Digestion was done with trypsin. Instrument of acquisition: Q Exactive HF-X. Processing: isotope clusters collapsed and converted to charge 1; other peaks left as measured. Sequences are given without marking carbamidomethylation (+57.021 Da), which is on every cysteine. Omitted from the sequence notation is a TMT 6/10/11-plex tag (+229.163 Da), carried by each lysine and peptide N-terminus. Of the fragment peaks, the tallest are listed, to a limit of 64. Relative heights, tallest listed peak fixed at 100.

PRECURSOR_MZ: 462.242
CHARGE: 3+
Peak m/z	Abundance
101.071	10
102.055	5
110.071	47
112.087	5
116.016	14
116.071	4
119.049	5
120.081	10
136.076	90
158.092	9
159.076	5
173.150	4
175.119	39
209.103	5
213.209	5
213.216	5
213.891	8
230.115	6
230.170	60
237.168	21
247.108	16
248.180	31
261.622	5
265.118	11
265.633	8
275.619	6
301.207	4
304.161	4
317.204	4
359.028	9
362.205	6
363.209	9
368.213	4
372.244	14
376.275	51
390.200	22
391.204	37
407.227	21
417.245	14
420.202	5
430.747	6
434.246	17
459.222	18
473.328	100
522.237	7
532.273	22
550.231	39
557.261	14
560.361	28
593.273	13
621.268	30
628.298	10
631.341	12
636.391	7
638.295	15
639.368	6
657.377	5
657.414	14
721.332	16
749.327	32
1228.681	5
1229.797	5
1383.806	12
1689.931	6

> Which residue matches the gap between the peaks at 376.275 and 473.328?
Measured gap 97.053 versus residue mass 97.053: a match to proline (P).

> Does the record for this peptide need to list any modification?
No modification to report.

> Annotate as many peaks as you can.
mz,ion
376.275,y1 +K
473.328,y2 +P
237.168,y2^2
636.391,y3 +Y
390.200,b1 +C
550.231,b2 +C
621.268,b3 +A
749.327,b4 +Q
362.205,a1
522.237,a2
593.273,a3
721.332,a4
101.071,immonium Q
136.076,immonium Y
230.170,tag ion

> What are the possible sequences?
1. CCAQYPK (prob. 0.99)

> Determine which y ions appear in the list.
y1, y2 and y3.